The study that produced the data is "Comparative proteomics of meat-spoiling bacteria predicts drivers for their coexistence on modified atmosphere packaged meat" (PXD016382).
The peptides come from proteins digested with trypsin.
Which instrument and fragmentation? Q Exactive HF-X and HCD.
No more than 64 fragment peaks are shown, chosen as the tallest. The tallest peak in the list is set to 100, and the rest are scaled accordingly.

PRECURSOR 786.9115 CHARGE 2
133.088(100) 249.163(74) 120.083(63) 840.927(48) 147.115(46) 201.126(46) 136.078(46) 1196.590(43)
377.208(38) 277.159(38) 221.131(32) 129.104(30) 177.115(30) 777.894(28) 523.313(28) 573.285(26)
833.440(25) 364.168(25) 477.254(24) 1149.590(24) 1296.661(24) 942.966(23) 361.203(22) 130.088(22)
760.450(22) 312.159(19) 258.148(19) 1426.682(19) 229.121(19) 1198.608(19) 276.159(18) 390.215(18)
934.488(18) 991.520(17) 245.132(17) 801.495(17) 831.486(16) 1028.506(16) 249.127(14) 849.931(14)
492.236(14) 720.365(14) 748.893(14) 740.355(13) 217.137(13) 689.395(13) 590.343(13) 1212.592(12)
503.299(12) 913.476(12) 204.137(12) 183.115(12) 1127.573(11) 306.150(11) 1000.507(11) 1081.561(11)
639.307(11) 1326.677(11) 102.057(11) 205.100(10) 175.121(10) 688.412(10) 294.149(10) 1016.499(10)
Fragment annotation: 147.115 (y1), 204.137 (y2), 364.168 (y3), 477.254 (y4), 590.343 (y5), 760.450 (y7), 831.486 (y8), 991.520 (y9), 1149.590 (y11), 1296.661 (y12), 277.159 (b2), 129.104 (y1-H2O), 130.088 (y1-NH3), 249.163 (a2), 306.150 (internal FGT), 120.083 (F immonium), 136.078 (Y immonium)
Potential peptides:
  YIFGTC(cam)AGLILC(cam)GK	99%
Modifications: carbamidomethylation on C6 and carbamidomethylation on C12 | Elemental formula: C71H113N17O19S2 | Explained intensity: 34% | Bonds covered: 10 of 13 | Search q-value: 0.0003 | Protein match: Pyridoxal 5'-phosphate synthase subunit PdxT (pdxT, A0AAW9K801) | Protein positions: 73-86 | Species: Carnobacterium maltaromaticum | Measured neutral mass: 1571.808 Da